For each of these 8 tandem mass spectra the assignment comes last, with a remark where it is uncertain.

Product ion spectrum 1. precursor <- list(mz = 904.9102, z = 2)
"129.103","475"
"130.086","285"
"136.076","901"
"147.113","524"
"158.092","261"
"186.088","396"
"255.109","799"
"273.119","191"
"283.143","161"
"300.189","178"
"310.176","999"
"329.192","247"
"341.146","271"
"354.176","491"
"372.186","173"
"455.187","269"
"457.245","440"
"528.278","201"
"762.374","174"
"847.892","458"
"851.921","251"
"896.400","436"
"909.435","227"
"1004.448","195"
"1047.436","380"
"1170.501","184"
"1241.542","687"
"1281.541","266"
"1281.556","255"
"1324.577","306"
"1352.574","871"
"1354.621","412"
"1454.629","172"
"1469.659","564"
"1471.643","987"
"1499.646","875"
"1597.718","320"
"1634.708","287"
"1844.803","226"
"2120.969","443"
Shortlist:
* NPQDIAQEEYAAFYK plus a sodium ion in place of a proton (+21.982 Da), site not determined (0.90)
Peak labels:
y1-18: 129.103
y1-17: 130.086
imm Y: 136.076
y1: 147.113
y2: 310.176
PQD internal: 341.146
b4: 455.187
y3: 457.245
y4: 528.278
y6: 762.374
y14(2+): 847.892
b8: 896.400
b9: 1047.436
y9: 1170.501
y10: 1241.542
b11: 1281.541
a12: 1324.577
b12: 1352.574
y11: 1354.621
y12: 1469.659
a13: 1471.643
b13: 1499.646
y13: 1597.718

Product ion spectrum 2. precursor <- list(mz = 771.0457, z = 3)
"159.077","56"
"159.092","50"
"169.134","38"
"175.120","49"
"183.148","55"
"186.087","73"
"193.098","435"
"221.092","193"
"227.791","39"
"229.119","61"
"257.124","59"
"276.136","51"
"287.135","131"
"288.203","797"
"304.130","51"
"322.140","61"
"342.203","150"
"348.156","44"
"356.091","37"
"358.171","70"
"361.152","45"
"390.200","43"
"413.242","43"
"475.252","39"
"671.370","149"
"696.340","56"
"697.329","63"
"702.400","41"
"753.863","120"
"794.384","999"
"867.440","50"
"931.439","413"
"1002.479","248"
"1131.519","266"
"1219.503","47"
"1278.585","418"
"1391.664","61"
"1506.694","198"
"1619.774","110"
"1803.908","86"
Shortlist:
* GYTGQALIDLFEAHPYMDLR picked at isotope +1 (0.99)
Monoisotopic mass: 2309.1151 Da
Peak labels:
TG internal: 159.077
y1: 175.120
GQ internal: 186.087
a2: 193.098
b2: 221.092
ID internal: 229.119
GQA internal: 257.124
TGQ internal: 287.135
y2: 288.203
b3-18: 304.130
b3: 322.140
LID internal: 342.203
FEA internal: 348.156
TGQA internal: 358.171
b4-18: 361.152
LFE internal: 390.200
y11(2+): 696.340
y5: 697.329
y12(2+): 753.863
y6: 794.384
y7: 931.439
y8: 1002.479
y9: 1131.519
y10: 1278.585
y11: 1391.664
y12: 1506.694
y13: 1619.774
y15: 1803.908

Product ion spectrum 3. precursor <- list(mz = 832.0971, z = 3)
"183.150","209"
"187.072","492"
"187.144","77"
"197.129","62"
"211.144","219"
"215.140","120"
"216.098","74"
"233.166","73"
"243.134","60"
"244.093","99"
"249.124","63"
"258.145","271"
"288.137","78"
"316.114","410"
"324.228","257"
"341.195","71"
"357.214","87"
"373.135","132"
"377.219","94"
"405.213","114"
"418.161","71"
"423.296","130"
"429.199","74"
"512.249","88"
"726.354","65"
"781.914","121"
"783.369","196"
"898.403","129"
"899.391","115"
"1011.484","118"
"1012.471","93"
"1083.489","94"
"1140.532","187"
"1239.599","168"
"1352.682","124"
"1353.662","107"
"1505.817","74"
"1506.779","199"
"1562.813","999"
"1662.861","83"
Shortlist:
* GEELFTGVVPILVELDGDVNGH[+57.0215]K (0.65)
* GEELFTGVVPILVELDGD[+57.0215]VNGHK (0.05)
These differ only in where the modification sits.
Peak labels (top candidate):
PI-28 internal: 183.150
b2: 187.072
VP internal: 197.129
PI internal: 211.144
EL-28 internal: 215.140
EL internal: 243.134
FT internal: 249.124
TGV internal: 258.145
b3: 316.114
PIL internal: 324.228
y2: 341.195
TGVV internal: 357.214
FTGV internal: 405.213
VPIL internal: 423.296
b4: 429.199
y6: 726.354
y14(2+): 781.914
y7: 783.369
y8: 898.403
y9: 1011.484
y10: 1140.532
y11: 1239.599
y12: 1352.682
y14: 1562.813

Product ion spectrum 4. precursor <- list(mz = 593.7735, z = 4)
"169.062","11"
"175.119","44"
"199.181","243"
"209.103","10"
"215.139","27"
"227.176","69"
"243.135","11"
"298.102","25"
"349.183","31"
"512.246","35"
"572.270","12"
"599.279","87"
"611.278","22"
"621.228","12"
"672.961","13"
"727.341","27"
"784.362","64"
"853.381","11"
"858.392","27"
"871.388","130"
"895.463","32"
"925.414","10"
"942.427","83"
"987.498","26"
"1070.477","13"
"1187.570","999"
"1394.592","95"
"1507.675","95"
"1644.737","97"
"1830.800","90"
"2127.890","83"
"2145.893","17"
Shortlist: unknown

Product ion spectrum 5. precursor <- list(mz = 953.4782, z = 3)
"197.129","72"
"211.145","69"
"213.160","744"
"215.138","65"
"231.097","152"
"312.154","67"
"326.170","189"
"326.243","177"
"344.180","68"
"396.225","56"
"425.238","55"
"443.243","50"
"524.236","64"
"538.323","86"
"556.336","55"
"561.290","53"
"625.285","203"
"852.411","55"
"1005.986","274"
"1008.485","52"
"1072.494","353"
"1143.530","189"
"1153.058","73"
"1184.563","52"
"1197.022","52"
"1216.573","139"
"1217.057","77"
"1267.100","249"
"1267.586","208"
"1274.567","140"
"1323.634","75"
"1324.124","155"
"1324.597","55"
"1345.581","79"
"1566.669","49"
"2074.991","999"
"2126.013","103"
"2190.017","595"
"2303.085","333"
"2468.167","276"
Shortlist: unassigned

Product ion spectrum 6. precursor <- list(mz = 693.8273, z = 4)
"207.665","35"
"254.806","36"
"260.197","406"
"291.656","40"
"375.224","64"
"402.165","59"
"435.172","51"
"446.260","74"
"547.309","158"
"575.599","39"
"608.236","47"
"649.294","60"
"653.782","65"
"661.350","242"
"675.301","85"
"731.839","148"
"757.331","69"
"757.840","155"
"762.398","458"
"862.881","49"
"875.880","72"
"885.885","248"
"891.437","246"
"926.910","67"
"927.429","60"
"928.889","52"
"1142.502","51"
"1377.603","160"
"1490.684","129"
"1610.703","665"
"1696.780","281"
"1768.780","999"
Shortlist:
* ASPSELEQNIAQALYDLETNTADLK with a calcium ion in place of two protons (+37.947 Da) (unlocalised) (0.40)
Peak labels:
y2: 260.197
y3: 375.224
NTAD internal: 402.165
y4: 446.260
y5: 547.309
y6: 661.350
y7: 762.398
y8: 891.437
b13: 1377.603
b14: 1490.684
b16: 1768.780

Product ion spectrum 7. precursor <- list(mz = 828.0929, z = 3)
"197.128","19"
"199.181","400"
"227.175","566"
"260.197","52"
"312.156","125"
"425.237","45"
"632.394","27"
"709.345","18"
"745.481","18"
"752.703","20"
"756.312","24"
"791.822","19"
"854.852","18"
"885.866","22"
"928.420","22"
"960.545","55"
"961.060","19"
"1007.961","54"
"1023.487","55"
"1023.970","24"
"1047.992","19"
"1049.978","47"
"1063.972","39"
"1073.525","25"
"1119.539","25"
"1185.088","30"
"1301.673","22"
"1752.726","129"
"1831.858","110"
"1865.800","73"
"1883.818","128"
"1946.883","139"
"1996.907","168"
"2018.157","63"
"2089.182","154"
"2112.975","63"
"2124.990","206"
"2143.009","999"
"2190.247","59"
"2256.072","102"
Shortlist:
* ILIPVDLSEYPSNEEIASTLLK with a calcium ion in place of two protons (+37.947 Da) (unlocalised) (0.40)
Peak labels:
PV internal: 197.128
a2: 199.181
b2: 227.175
y2: 260.197
PVD internal: 312.156
IPVD internal: 425.237
y6: 632.394
y7: 745.481
y20(3+): 752.703
y18(2+): 1023.487
y20-18(2+): 1119.539
y21(2+): 1185.088
y12: 1301.673
y16: 1831.858
y17: 1946.883
y19-18: 2124.990
y19: 2143.009
y20: 2256.072

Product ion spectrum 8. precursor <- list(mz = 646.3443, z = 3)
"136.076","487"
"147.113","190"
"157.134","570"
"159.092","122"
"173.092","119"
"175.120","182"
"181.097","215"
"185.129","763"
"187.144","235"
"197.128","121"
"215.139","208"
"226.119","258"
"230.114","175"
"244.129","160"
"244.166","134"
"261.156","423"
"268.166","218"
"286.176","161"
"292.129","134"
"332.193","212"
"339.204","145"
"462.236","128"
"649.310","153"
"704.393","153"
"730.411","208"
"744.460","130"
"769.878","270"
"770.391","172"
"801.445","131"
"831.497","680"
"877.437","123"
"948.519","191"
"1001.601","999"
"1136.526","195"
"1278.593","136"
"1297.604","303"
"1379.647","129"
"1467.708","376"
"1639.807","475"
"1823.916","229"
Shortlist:
* IAITAGIGSDH[+57.0215]VDLNAANK (0.50)
* IAITAGIGSD[+57.0215]HVDLNAANK (0.10)
* IAITAGIGSDHVD[+57.0215]LNAANK (0.10)
These differ only in where the modification sits.
Peak labels (top candidate):
y1: 147.113
a2: 157.134
TA internal: 173.092
b2: 185.129
IT-28 internal: 187.144
IT-18 internal: 197.128
IT internal: 215.139
TAG internal: 230.114
y2-17: 244.129
y2: 261.156
AIT-18 internal: 268.166
AIT internal: 286.176
y3: 332.193
y12(2+): 649.310
y15(2+): 769.878
y10-17: 1136.526
y12: 1297.604
y14: 1467.708
y16: 1639.807
y18: 1823.916

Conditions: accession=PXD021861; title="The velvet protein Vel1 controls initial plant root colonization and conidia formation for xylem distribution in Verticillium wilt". The sample was obtained from Verticillium dahliae JR2. The study characterises the four velvet proteins of the plant-pathogenic fungus Verticillium dahliae (Vel1, Vel2, Vel3, Vos1) in development, secondary metabolism and tomato infection. For the proteomics part, GFP-tagged velvet proteins were affinity-purified from vegetative mycelium with GFP-Trap beads and compared with free GFP and wild-type controls to find interaction partners. The protease here was trypsin. MS instrument: Q Exactive HF. Fragments with a clear isotope pattern were recalculated as singly charged ions.